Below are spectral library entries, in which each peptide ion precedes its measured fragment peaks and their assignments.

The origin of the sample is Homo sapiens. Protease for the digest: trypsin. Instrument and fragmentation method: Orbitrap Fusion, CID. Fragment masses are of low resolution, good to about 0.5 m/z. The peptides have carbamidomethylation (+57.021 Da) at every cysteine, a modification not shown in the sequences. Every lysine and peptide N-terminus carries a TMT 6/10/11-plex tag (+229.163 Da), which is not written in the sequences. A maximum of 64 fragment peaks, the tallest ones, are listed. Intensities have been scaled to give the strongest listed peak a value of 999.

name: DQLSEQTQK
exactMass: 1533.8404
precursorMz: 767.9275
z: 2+
Mz: [230.25, 345.25, 376.28, 377.23, 445.20, 473.27, 504.36, 558.41, 586.43, 587.38, 605.41, 615.67, 624.07, 624.92, 655.24, 673.49, 716.48, 733.50, 734.75, 735.63, 737.85, 740.43, 741.57, 745.08, 746.33, 748.12, 749.72, 750.47, 751.56, 752.68, 756.03, 756.88, 759.21, 759.95, 784.45, 802.45, 803.42, 862.47, 863.57, 911.24, 930.51, 931.48, 945.70, 949.57, 950.53, 954.75, 982.08, 1031.51, 1036.54, 1062.63, 1063.64, 1159.63, 1160.63, 1173.62, 1177.64, 1190.68, 1191.75, 1305.73, 1376.77, 1377.76, 1378.75, 1379.74, 1380.77, 1381.77]
i: [152, 605, 471, 145, 122, 480, 258, 226, 515, 123, 508, 213, 138, 139, 267, 263, 146, 573, 233, 271, 153, 205, 155, 166, 529, 210, 470, 542, 146, 161, 795, 191, 999, 221, 120, 475, 126, 330, 136, 125, 370, 198, 120, 925, 229, 239, 235, 198, 167, 350, 206, 288, 121, 229, 162, 637, 288, 230, 366, 446, 316, 374, 669, 212]
assignment: [null, "b1", "y1", "y1 13C", "a2", "b2", "y2", "a3", "b3", null, "y3", null, null, null, null, "b4", "y4-NH3", "y4", null, null, null, null, null, null, null, null, null, null, null, null, null, null, "p-H2O++", null, "b5-H2O", "b5", "b5 13C", "y5", "y5 13C", null, "b6", "b6 13C", null, "y6", "y6 13C", null, null, "b7", null, "y7", "y7 13C", "b8", "b8 13C", "y8-NH3", null, "y8", "y8 13C", null, null, null, null, null, null, null]
Reliability: 99%

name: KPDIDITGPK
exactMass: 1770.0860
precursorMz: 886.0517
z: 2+
Mz: [376.30, 473.40, 474.28, 530.36, 531.43, 559.44, 560.45, 587.46, 588.44, 631.40, 632.38, 706.27, 744.51, 745.50, 746.52, 771.87, 798.67, 799.57, 800.51, 801.48, 807.74, 808.75, 809.63, 854.17, 855.30, 859.82, 860.68, 863.81, 864.67, 868.38, 869.84, 877.40, 927.67, 946.19, 956.73, 965.52, 972.66, 973.63, 974.60, 1004.78, 1022.29, 1027.70, 1028.63, 1029.55, 1057.26, 1058.77, 1140.72, 1141.81, 1167.65, 1184.73, 1185.73, 1186.76, 1198.80, 1223.76, 1241.75, 1242.81, 1298.82, 1299.77, 1542.98, 1614.05, 1615.05, 1616.07, 1617.03, 1618.05]
i: [92, 208, 69, 288, 89, 131, 58, 961, 395, 206, 109, 60, 759, 510, 63, 57, 67, 624, 407, 73, 292, 225, 164, 90, 113, 314, 144, 68, 96, 87, 75, 189, 129, 56, 118, 49, 442, 425, 65, 83, 100, 844, 707, 130, 182, 72, 95, 144, 53, 711, 999, 256, 56, 66, 70, 115, 55, 184, 75, 213, 183, 122, 94, 125]
assignment: ["y1", "y2", "y2 13C", "y3", "y3 13C", "a1", null, "b1", "b1 13C", "y4", "y4 13C", null, "y5", null, null, null, null, "b3", "b3 13C", null, null, null, null, null, null, null, null, null, null, null, null, "p-H2O++", null, null, null, null, "y7", null, null, null, null, "b5", null, null, null, null, "b6", null, "y9-NH3", "y9", null, null, null, "b7-H2O", "b7", null, "b8", null, null, null, null, null, null, null]
Reliability: 99%

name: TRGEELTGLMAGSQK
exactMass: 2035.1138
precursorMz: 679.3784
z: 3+
Mz: [230.15, 376.31, 433.26, 504.41, 505.34, 537.18, 537.97, 564.55, 576.45, 577.50, 579.95, 581.20, 591.40, 592.38, 594.09, 617.30, 630.10, 644.25, 645.86, 647.54, 648.44, 649.48, 652.41, 653.47, 656.13, 657.22, 658.54, 659.51, 660.51, 661.40, 662.26, 663.55, 664.43, 665.62, 667.47, 668.14, 670.62, 671.42, 672.55, 673.50, 695.03, 695.99, 719.49, 720.41, 723.59, 724.63, 758.58, 767.19, 767.83, 781.39, 782.38, 817.42, 822.35, 830.79, 831.64, 850.44, 851.50, 939.85, 940.84, 941.57, 1186.77, 1187.71, 1200.66, 1201.65]
i: [119, 327, 96, 380, 103, 245, 96, 113, 204, 109, 210, 88, 215, 105, 762, 154, 178, 147, 97, 156, 794, 300, 96, 823, 105, 87, 420, 999, 287, 91, 186, 270, 211, 109, 148, 245, 172, 128, 89, 239, 755, 183, 558, 170, 421, 129, 353, 278, 90, 107, 136, 149, 130, 156, 166, 211, 102, 129, 238, 105, 85, 92, 90, 156]
assignment: [null, "y1", null, "y2", "y2 13C", null, null, null, null, null, null, null, "y3", "y3 13C", "b9++", null, null, null, null, null, "y4", "y4 13C", null, null, null, null, null, "b10++", null, null, null, null, null, null, null, null, null, null, null, null, "b11++", null, "y5", "y5 13C", "b12++", null, null, "b13++", null, null, null, null, null, null, null, "y6", "y6 13C", null, null, null, "b9", null, null, null]
Reliability: 99%

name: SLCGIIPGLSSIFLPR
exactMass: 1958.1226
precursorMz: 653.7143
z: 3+
Mz: [272.19, 380.84, 385.30, 386.31, 437.49, 488.29, 514.44, 532.37, 533.40, 534.27, 535.51, 537.26, 543.83, 544.47, 571.44, 572.29, 600.47, 601.40, 614.51, 622.32, 627.74, 635.69, 638.17, 639.80, 640.63, 641.79, 645.50, 647.39, 671.60, 672.49, 673.56, 676.97, 689.35, 702.41, 705.30, 706.05, 708.88, 714.52, 732.53, 733.29, 745.49, 760.49, 761.39, 765.19, 771.63, 788.13, 789.01, 800.66, 801.62, 815.50, 819.62, 844.72, 845.57, 857.22, 872.64, 873.56, 874.61, 875.49, 899.69, 921.27, 922.23, 1006.42, 1086.74, 1087.73]
i: [207, 106, 238, 60, 176, 144, 66, 322, 115, 206, 58, 57, 999, 529, 459, 157, 72, 209, 290, 52, 53, 69, 49, 87, 54, 117, 65, 74, 170, 194, 87, 63, 67, 52, 296, 248, 155, 200, 199, 90, 98, 298, 159, 78, 95, 562, 167, 194, 71, 73, 143, 506, 127, 167, 86, 862, 366, 104, 63, 159, 85, 54, 355, 166]
assignment: ["y2", null, "y3", "y3 13C", "b6++", null, null, "y4", "y4 13C", null, null, null, "y10++", null, null, null, "y11++", null, "b10++", null, null, null, null, null, null, null, "y5", "b4", null, null, null, null, null, null, null, null, null, "b12++ or y6-H2O", "y6", null, null, "b5", "b5 13C", null, null, "b13++", null, null, null, null, "y7", "b14++", null, null, null, "b6", "b6 13C", null, null, null, null, null, "y10", "y10 13C"]
Reliability: 99%

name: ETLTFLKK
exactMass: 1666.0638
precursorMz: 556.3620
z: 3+
Mz: [230.18, 331.24, 359.25, 367.37, 376.25, 423.95, 442.36, 460.39, 461.35, 469.52, 497.49, 498.24, 504.38, 524.44, 529.34, 535.29, 536.22, 538.56, 539.47, 540.68, 541.89, 543.05, 543.98, 545.38, 547.71, 548.43, 549.54, 550.49, 551.24, 573.34, 574.10, 604.64, 616.55, 632.59, 646.55, 647.62, 655.15, 656.14, 672.46, 673.52, 674.39, 676.80, 677.99, 710.53, 719.72, 720.67, 725.76, 733.71, 734.64, 746.87, 747.72, 748.57, 755.79, 756.67, 757.63, 770.61, 821.48, 846.64, 934.60, 937.62, 1354.92, 1355.91]
i: [47, 20, 39, 19, 50, 24, 10, 20, 10, 16, 33, 18, 20, 44, 11, 26, 22, 15, 17, 18, 125, 25, 14, 15, 90, 68, 15, 47, 13, 20, 11, 33, 14, 11, 67, 14, 156, 34, 16, 16, 24, 13, 15, 15, 93, 32, 11, 42, 18, 87, 32, 15, 999, 484, 96, 12, 12, 11, 15, 10, 11, 11]
assignment: [null, null, null, null, "y1", "y3++", null, "b2", null, null, "y4++", null, null, null, null, null, null, null, null, null, null, null, null, null, "y5++", null, null, "p-H2O+++", null, null, null, "y6++", null, null, null, null, "y7++", null, null, null, "b4", null, null, null, null, null, null, "y2", "y2 13C", null, null, null, null, null, null, null, null, null, null, null, null, null]
Reliability: 99%